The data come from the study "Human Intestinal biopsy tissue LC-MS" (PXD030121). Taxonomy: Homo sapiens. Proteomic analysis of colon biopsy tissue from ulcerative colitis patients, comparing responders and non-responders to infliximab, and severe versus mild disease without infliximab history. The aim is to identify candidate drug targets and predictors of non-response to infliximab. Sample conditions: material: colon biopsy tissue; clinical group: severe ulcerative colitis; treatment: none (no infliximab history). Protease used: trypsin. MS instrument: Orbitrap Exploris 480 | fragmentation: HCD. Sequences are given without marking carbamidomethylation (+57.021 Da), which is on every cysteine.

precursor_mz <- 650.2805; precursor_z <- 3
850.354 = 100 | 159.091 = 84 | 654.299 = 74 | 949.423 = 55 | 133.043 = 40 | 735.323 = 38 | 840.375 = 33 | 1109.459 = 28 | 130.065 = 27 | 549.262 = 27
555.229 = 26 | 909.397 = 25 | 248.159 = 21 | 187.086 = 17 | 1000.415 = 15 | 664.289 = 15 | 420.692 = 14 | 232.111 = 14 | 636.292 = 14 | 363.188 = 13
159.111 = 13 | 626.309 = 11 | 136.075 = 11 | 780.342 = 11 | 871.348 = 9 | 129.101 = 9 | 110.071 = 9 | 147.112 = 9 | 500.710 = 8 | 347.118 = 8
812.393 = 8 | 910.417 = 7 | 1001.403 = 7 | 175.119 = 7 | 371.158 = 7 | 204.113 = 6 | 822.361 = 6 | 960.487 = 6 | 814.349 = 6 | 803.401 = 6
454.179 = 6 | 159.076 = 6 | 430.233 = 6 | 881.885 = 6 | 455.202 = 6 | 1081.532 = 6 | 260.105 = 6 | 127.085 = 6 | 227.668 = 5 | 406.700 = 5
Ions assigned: 110.071 immonium H | 129.101 y1-H2O | 133.043 immonium C(cam) | 147.112 y1 | 159.076 internal TG | 159.091 immonium W | 232.111 internal CV-CO | 248.159 y2 | 260.105 internal CV | 347.118 internal WC | 363.188 y3 | 420.692 b8^2+ | 500.710 b9^2+ | 549.262 y4 | 555.229 b6 | 636.292 b7-H2O | 654.299 b7 | 664.289 y5 | 735.323 y6 | 822.361 b8-H2O | 840.375 b8 | 850.354 y7 | 909.397 y16^2+ | 949.423 y8 | 1000.415 b9 | 1109.459 y9
Likeliest peptide: MGHTGAVWCVDADWDTK (very high)
Modified residues: only the fixed ones
Molecular formula: C84H121N23O27S2
Calculated mass: 1947.8244 Da
Cleavages seen: 12 of 16
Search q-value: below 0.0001
Organism: Homo sapiens
Termini: one end was not made by the enzyme